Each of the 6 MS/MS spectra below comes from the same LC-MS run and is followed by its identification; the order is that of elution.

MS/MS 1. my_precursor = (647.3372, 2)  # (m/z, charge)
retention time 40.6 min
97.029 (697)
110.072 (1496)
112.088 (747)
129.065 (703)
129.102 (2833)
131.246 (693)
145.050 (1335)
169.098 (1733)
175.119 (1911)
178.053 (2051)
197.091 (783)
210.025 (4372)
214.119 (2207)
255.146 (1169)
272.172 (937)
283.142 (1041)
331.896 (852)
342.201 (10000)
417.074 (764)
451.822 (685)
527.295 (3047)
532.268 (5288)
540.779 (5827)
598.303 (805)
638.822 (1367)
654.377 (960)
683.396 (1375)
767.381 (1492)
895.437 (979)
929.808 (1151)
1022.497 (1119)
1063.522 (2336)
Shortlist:
#1 VNPANDRPSAPR	90%
Peak identities:
mz,ion
175.119,y1
272.172,y2
527.295,y5
683.396,y6
342.201,y6++
540.779,y10++
214.119,b2
767.381,b7
1022.497,b10
255.146,y2-NH3
895.437,y8-NH3
1063.522,y10-NH3
532.268,y10-NH3++
197.091,b2-NH3
638.822,parent-NH3++
169.098,internal-PA
283.142,internal-NPA
112.088,Imm-R-NH3

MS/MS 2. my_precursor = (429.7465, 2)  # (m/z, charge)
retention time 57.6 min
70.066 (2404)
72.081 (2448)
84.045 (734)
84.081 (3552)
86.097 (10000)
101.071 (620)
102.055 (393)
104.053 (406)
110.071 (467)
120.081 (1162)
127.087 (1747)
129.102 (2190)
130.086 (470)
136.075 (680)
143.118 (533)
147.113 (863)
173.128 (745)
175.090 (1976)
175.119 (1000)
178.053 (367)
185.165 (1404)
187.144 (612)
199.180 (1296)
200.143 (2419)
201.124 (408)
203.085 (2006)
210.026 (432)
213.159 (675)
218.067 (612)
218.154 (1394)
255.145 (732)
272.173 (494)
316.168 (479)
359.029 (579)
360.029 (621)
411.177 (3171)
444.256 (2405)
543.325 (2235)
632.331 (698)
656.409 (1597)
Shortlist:
#1 AMIVTAPR	99%
Peak identities:
mz,ion
175.119,y1
272.173,y2
444.256,y4
543.325,y5
656.409,y6
203.085,b2
316.168,b3
255.145,y2-NH3
175.090,a2
173.128,internal-VT-CO
185.165,internal-IV-CO
201.124,internal-VT
213.159,internal-IV
70.066,Imm-P
72.081,Imm-V
86.097,Imm-L/I
104.053,Imm-M

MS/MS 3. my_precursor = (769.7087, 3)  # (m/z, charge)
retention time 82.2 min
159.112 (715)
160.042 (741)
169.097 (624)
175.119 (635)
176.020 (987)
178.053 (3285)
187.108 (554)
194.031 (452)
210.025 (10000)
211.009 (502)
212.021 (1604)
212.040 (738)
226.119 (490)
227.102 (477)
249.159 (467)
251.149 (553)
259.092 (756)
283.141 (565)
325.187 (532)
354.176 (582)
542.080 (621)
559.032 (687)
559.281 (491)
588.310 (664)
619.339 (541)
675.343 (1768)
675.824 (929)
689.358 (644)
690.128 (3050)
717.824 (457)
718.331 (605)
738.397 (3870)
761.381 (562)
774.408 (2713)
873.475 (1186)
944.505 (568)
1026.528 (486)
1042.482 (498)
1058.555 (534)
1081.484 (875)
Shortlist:
#1 YLDKDNSSSAPANAVVSGDQIR	90%
Peak identities:
mz,ion
175.119,y1
588.310,y5
675.343,y6
774.408,y7
873.475,y8
944.505,y9
1058.555,y10
1081.484,b10
717.824,b14++
249.159,a2
283.141,internal-PAN
354.176,internal-APAN
718.331,b14++ iso1

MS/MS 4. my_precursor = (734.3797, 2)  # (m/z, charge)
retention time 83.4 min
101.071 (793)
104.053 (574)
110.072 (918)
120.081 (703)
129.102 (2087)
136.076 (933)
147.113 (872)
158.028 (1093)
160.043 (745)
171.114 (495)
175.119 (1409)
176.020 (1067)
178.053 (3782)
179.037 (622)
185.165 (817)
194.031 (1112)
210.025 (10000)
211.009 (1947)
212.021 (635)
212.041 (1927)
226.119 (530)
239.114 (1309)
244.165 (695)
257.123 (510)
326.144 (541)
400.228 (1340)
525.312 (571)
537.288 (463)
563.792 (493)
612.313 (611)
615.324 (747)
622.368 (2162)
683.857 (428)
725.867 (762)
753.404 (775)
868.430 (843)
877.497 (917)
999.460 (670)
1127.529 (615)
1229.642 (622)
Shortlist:
#1 THSHQLQVHPQR	99%
Peak identities:
mz,ion
175.119,y1
400.228,y3
537.288,y4
877.497,y7
1229.642,y10
615.324,y10++
683.857,y11++
239.114,b2
326.144,b3
725.867,parent-NH3++
101.071,Imm-Q
110.072,Imm-H

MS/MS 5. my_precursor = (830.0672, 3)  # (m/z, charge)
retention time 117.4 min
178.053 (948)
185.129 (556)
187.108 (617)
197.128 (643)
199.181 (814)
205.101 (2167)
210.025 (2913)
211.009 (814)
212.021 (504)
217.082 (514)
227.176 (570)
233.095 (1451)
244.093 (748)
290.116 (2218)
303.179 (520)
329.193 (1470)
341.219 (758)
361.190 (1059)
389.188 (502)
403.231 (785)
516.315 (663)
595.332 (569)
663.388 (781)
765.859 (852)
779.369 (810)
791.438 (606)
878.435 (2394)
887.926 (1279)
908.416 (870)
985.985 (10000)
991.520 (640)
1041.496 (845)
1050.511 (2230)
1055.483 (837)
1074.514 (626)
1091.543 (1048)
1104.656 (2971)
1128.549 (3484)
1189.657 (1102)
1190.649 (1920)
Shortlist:
#1 TMGVEPVIMSAGELESDRAGEPGR	90%
Peak identities:
mz,ion
329.193,y3
765.859,y15++
887.926,y17++
985.985,y19++
1050.511,y20++
1128.549,y22++
233.095,b2
290.116,b3
389.188,b4
1055.483,y10-H2O
1041.496,y20-H2O++
205.101,a2
361.190,a4
197.128,internal-PV
217.082,internal-ES

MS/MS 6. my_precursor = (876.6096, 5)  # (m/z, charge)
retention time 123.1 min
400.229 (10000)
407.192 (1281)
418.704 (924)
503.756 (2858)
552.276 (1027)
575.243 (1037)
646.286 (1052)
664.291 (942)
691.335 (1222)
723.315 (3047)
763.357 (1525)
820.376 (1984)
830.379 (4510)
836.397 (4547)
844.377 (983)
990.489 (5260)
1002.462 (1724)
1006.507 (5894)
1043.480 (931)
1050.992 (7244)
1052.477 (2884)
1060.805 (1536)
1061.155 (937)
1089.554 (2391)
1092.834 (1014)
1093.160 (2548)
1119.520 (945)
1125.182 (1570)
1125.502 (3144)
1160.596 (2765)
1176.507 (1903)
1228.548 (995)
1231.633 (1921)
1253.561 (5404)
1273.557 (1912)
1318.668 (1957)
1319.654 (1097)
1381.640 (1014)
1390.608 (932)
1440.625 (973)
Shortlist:
#1 AVISQQHNQPPPMQQYYMHPPPANQDKPYYPSMDPQR	90%
Peak identities:
mz,ion
400.229,y3
646.286,y5
830.379,y7
1253.561,y10
1381.640,y11
691.335,y11++
1002.462,y17++
1050.992,y18++
1119.520,y19++
1092.834,y27+++
1125.182,y28+++
1006.507,b9
503.756,b9++
552.276,b10++
1228.548,b21-NH3++
1093.160,y27+++ iso1

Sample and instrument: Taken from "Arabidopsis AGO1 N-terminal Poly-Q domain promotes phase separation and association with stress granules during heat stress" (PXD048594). Biological source: Arabidopsis thaliana. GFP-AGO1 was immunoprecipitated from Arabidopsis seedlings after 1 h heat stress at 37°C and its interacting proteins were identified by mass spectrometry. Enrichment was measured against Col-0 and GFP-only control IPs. Recorded for this sample: material: seedlings, GFP immunoprecipitate. Digested with trypsin. Spectra from Q Exactive Plus.